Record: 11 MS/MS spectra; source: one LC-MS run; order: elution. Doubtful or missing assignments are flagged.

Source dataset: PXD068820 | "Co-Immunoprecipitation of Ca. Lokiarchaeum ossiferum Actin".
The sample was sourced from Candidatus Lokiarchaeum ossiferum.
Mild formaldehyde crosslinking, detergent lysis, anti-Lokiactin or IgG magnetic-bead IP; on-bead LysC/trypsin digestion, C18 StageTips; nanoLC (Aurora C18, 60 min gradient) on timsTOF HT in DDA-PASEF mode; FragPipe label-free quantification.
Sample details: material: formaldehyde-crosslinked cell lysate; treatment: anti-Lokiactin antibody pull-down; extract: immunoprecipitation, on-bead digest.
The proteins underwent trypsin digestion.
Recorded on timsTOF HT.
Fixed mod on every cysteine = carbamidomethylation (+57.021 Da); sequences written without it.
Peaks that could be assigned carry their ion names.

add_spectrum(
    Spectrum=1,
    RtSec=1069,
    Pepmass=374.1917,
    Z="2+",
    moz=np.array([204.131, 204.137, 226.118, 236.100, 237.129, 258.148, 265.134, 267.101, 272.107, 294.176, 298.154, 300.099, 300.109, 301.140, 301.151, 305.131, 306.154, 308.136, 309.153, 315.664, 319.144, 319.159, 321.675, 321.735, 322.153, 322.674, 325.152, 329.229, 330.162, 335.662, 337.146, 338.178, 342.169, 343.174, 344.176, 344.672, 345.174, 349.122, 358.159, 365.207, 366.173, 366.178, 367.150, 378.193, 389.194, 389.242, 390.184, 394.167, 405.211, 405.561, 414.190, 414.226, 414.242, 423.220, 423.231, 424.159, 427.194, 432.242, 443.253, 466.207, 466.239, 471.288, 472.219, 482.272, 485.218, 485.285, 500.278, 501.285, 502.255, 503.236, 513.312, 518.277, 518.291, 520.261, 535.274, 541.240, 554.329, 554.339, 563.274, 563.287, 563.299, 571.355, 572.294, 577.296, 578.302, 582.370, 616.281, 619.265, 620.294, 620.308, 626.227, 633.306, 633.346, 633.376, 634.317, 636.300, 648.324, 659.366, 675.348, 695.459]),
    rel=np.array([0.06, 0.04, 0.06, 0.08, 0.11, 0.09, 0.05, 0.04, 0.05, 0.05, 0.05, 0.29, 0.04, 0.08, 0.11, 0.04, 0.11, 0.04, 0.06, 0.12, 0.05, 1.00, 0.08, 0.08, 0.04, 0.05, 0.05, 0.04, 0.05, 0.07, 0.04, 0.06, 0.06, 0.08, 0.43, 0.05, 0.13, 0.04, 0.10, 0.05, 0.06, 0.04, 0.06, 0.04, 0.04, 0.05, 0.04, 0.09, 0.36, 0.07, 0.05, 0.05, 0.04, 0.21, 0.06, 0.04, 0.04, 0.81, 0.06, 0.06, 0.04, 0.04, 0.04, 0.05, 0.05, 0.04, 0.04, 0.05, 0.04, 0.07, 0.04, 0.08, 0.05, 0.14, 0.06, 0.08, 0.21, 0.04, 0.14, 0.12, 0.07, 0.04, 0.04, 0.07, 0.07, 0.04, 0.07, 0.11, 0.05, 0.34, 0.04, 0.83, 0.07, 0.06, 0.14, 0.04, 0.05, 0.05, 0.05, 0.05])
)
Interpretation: unidentified

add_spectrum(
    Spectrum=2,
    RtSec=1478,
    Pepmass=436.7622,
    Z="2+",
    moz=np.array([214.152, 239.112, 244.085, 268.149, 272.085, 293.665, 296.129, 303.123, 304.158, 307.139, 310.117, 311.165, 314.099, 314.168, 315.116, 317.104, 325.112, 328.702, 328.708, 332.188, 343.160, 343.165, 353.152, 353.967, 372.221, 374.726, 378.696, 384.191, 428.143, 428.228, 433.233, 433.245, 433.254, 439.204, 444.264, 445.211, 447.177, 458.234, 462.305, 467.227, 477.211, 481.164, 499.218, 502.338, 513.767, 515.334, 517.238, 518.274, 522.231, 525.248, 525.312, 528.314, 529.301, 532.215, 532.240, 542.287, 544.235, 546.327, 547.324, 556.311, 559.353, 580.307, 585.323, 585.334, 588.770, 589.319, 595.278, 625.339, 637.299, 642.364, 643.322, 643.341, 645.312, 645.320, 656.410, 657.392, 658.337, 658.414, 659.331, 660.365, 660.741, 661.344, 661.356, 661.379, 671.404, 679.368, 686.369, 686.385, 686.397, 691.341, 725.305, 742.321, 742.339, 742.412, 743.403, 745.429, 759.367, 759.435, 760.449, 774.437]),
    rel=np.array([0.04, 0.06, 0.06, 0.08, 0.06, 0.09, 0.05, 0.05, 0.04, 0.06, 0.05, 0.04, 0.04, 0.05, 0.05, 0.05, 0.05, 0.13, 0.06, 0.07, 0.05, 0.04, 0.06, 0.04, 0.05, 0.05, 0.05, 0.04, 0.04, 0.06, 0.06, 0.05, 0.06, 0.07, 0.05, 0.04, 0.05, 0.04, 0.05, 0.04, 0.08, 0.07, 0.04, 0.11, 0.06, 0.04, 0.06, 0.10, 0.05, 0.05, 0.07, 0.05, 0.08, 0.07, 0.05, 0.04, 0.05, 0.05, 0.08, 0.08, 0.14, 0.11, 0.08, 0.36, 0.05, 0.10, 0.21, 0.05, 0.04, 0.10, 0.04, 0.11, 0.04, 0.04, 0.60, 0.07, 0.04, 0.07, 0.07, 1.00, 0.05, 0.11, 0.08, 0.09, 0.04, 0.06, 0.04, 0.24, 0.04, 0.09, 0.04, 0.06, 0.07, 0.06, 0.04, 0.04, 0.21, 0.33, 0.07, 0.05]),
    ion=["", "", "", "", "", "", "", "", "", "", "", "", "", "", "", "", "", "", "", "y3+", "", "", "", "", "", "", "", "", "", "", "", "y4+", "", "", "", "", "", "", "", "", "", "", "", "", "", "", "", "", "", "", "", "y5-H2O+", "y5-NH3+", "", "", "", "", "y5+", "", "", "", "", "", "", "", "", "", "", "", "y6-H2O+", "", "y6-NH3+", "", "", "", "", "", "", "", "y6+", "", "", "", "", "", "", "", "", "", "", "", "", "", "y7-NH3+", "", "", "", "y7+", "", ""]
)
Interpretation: IVNLTQGK, probability 0.85; or something else, probability 0.15
Molecular formula: C38H69N11O12
Intensity explained: 22%
Species: Candidatus Lokiarchaeum

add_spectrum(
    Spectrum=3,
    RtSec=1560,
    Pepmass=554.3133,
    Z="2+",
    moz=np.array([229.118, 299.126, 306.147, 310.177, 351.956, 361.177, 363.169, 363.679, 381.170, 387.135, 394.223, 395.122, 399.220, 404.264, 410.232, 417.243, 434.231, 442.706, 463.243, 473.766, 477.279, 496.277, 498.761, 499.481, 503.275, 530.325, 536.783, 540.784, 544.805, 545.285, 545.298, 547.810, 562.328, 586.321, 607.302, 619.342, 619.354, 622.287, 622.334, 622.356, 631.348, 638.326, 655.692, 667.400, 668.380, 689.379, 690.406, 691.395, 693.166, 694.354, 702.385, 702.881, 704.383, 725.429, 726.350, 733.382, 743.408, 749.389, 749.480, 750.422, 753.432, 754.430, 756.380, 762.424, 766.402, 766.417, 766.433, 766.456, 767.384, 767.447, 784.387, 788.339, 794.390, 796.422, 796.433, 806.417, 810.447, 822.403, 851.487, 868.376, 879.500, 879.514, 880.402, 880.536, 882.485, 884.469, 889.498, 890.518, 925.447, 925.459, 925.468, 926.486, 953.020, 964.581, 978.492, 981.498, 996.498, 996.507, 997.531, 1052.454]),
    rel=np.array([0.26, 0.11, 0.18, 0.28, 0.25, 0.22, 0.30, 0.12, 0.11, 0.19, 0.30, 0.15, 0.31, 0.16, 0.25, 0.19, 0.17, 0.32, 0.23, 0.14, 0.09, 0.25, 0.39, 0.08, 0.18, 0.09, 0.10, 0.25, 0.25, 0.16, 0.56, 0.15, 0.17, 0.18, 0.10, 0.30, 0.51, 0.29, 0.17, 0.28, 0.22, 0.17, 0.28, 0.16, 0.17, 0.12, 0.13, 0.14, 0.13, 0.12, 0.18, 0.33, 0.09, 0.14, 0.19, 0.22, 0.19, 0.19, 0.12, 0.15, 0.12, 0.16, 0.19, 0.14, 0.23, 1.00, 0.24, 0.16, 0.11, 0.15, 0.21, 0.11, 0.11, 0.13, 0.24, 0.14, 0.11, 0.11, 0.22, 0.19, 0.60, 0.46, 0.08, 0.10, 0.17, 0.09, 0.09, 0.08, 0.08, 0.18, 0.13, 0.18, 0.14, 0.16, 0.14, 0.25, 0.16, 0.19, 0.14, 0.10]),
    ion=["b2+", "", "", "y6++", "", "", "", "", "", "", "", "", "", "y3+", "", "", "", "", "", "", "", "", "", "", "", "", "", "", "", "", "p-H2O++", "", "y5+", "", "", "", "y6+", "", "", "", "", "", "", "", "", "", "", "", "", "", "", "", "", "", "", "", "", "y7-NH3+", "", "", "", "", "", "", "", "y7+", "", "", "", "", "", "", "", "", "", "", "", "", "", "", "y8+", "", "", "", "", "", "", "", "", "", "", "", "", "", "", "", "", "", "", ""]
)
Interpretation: EVIFGTGTRK, probability 0.70; or something else, probability 0.30

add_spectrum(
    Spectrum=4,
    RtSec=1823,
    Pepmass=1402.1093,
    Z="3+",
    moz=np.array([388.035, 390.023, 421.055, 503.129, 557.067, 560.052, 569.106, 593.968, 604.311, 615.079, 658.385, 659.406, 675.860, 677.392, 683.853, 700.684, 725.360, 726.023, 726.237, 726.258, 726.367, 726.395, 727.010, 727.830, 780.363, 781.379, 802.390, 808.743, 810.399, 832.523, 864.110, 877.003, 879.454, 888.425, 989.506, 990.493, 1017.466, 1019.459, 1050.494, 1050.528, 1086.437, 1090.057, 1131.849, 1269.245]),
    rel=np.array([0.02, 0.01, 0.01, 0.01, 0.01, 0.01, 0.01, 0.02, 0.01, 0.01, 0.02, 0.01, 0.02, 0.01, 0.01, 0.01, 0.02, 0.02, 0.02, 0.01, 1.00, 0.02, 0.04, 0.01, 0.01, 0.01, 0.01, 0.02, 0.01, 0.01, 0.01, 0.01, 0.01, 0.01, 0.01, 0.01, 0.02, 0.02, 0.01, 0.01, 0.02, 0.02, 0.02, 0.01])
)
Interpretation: none found

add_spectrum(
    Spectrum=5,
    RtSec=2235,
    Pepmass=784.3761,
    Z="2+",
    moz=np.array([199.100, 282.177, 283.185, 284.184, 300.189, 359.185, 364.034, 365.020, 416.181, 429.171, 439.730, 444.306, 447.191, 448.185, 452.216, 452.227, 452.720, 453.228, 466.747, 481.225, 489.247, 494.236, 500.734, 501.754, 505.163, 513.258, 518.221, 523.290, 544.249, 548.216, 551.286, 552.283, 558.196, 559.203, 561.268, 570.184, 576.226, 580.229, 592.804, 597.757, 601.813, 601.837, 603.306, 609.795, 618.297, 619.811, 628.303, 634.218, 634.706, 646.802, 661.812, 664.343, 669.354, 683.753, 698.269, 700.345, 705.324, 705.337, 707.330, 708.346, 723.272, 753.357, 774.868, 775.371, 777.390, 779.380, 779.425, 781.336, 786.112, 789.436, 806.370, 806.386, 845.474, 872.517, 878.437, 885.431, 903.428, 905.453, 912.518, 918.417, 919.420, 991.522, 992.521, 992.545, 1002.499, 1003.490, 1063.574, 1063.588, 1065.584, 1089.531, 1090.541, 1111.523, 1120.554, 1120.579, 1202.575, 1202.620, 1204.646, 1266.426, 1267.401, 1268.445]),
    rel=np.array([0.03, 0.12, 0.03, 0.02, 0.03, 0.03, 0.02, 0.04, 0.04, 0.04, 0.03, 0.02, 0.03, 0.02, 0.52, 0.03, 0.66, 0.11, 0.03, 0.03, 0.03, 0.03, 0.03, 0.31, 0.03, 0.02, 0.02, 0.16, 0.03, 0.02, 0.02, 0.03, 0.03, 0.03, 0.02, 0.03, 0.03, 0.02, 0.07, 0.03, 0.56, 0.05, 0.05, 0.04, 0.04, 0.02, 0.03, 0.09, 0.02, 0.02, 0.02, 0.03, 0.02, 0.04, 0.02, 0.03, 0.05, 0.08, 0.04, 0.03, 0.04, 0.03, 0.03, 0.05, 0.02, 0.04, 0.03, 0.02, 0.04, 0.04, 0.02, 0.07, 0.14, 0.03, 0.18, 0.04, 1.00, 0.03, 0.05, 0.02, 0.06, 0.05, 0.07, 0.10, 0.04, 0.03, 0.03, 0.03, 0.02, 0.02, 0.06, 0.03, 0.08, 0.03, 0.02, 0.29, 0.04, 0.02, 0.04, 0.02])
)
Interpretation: no confident match

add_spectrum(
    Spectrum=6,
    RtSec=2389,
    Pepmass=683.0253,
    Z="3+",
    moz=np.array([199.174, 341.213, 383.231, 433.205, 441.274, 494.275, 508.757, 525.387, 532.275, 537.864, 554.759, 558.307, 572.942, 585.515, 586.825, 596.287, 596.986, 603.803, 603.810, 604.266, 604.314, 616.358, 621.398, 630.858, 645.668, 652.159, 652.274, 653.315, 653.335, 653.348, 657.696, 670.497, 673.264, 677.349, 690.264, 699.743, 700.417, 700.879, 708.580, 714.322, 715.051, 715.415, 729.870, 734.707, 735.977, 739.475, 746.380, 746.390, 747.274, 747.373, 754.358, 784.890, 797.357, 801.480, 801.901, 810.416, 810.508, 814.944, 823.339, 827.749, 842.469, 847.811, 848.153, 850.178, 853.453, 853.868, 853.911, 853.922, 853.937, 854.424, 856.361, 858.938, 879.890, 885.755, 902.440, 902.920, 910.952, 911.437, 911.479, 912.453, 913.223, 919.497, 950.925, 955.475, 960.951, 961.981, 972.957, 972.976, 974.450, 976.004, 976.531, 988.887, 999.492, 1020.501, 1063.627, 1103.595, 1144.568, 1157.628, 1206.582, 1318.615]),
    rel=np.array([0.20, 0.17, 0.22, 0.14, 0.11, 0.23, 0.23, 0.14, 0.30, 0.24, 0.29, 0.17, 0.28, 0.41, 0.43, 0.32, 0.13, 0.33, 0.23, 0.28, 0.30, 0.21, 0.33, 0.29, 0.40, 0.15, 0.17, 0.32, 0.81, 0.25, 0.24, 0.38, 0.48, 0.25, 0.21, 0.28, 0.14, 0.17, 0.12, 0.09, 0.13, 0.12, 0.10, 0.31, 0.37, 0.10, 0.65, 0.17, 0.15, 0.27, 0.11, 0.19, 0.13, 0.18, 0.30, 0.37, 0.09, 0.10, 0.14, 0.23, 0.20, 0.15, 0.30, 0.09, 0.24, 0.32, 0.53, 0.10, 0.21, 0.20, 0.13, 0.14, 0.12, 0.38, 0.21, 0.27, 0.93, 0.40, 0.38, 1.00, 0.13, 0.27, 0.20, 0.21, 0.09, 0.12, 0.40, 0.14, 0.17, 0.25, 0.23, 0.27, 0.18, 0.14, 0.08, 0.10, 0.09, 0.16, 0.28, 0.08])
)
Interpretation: no confident match

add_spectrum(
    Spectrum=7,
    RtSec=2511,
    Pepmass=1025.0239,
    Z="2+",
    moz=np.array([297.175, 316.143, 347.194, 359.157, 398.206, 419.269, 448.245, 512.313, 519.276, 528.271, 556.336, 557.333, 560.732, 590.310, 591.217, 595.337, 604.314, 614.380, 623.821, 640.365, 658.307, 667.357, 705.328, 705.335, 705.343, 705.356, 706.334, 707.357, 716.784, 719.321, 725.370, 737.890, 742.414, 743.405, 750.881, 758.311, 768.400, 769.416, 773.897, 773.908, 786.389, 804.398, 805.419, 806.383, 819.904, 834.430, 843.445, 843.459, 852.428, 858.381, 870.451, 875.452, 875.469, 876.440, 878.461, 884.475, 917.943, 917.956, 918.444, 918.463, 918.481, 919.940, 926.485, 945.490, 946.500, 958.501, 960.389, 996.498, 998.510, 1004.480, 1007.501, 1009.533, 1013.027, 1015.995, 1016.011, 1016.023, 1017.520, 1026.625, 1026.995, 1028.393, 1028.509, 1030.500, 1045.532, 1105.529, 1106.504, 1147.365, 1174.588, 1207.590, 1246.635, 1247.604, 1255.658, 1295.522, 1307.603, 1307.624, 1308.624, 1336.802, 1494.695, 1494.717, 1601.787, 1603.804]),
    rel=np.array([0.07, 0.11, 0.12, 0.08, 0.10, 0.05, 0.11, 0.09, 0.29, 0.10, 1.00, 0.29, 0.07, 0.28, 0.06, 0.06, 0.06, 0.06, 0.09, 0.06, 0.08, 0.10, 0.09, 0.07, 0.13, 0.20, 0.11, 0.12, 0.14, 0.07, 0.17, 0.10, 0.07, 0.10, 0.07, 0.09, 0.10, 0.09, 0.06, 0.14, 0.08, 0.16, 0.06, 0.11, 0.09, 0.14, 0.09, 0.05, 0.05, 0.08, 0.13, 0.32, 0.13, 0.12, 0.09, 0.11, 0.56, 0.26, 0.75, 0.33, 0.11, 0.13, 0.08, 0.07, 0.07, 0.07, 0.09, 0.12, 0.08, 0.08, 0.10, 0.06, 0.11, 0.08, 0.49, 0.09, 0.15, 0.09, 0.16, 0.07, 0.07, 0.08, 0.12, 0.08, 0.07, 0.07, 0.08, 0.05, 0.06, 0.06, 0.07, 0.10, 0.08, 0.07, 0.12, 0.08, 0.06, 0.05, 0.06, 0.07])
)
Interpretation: no confident match

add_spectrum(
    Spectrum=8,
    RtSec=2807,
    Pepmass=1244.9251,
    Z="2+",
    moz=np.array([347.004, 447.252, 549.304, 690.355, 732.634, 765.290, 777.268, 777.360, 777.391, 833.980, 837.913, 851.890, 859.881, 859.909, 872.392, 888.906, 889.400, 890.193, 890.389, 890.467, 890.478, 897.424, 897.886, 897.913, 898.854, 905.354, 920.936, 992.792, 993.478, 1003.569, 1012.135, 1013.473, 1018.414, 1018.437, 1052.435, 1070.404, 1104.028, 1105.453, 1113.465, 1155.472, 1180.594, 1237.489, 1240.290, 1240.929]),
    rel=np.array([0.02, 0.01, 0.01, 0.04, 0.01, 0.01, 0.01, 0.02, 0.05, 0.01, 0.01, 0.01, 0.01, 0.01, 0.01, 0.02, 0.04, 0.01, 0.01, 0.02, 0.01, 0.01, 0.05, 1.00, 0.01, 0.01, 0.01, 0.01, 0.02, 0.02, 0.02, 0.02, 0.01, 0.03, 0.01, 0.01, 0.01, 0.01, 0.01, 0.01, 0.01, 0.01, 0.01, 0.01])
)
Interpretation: no reliable match

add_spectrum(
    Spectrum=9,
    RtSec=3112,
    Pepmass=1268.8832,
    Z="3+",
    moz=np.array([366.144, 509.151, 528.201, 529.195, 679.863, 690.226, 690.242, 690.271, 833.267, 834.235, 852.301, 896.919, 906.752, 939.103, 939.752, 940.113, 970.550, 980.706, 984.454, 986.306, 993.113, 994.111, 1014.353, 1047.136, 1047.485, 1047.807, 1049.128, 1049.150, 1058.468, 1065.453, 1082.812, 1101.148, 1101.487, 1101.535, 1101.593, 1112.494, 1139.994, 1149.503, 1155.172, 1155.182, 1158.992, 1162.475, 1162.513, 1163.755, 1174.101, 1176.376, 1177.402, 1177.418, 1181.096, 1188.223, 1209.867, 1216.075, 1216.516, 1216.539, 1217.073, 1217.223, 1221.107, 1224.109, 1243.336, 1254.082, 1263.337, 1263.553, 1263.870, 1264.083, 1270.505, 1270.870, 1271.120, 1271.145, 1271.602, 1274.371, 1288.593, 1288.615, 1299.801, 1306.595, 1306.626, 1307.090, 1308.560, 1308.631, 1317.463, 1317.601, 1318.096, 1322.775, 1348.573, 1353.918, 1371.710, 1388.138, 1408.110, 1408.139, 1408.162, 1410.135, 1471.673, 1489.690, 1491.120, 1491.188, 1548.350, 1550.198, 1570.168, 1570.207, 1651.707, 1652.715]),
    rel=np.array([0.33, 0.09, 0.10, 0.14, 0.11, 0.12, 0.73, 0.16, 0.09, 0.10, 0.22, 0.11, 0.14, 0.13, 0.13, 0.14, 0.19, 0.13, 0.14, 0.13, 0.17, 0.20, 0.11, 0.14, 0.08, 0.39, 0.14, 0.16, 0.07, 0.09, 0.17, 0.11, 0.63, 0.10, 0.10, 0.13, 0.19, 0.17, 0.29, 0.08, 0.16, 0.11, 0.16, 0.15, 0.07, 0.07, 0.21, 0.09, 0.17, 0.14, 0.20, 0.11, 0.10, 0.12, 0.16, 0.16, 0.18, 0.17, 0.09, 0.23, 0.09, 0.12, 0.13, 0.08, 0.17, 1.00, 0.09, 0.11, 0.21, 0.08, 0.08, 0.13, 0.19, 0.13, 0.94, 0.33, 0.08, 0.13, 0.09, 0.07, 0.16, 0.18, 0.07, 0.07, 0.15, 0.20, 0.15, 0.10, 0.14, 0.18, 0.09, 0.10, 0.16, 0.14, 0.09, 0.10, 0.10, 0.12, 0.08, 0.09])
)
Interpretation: unknown

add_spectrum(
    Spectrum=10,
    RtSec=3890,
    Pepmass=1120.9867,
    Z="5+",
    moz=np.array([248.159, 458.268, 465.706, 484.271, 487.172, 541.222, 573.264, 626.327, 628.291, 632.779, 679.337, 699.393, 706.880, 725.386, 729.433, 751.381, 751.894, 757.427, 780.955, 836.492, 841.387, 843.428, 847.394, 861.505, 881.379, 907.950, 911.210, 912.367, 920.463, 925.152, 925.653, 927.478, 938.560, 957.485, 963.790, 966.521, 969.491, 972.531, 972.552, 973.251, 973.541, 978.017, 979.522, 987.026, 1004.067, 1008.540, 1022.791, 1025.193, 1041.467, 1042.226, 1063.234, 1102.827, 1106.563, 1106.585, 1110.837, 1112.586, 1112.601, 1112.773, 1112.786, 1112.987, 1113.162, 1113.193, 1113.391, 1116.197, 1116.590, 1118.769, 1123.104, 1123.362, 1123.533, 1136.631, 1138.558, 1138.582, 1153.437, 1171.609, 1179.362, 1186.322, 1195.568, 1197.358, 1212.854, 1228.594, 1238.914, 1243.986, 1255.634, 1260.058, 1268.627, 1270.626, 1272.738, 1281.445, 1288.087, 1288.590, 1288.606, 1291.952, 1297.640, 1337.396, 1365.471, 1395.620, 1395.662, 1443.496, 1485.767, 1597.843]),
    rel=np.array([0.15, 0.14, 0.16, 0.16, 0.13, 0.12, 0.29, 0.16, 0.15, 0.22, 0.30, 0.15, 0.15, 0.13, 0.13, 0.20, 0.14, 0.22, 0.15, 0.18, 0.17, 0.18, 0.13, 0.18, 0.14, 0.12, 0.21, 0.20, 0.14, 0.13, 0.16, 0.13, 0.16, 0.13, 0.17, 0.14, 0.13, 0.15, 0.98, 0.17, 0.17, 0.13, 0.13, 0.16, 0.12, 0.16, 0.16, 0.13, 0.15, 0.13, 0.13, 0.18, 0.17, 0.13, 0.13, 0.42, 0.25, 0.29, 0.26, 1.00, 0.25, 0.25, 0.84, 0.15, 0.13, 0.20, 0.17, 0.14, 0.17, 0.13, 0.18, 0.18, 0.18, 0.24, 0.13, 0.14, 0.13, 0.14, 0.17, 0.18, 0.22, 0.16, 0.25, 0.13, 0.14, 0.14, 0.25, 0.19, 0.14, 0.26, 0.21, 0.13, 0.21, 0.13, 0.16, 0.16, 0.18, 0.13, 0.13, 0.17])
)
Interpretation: unassigned

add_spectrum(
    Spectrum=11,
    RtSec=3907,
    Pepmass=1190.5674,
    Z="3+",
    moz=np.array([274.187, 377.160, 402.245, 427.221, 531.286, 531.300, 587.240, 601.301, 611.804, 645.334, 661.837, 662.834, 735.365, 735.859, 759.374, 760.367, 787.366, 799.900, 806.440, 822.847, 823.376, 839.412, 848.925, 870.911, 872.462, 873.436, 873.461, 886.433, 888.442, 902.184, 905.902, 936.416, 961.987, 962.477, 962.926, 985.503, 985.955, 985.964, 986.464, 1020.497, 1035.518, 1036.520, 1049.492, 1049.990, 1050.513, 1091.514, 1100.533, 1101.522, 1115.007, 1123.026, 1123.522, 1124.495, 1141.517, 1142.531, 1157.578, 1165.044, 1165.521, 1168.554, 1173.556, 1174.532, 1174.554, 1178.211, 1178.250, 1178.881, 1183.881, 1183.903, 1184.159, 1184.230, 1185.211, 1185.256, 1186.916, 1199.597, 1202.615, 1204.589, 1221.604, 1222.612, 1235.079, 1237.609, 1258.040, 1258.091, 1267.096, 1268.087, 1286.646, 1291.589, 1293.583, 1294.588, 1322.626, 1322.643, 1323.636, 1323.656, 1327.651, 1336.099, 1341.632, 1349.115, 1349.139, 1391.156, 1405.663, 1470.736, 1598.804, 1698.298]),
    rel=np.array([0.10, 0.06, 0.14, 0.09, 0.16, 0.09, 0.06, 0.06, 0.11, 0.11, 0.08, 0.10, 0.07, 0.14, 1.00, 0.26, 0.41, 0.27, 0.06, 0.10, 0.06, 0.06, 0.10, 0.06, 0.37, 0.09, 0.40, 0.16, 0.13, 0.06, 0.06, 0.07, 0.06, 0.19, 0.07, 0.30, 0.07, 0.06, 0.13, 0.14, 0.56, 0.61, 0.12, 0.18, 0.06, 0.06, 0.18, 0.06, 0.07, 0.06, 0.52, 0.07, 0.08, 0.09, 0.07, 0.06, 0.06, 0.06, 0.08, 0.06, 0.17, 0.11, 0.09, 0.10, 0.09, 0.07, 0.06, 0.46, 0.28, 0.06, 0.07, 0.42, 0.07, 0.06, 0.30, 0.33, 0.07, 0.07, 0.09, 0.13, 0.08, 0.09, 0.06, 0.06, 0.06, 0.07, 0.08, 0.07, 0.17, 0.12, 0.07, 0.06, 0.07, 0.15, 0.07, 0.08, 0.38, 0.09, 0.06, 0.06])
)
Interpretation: unidentified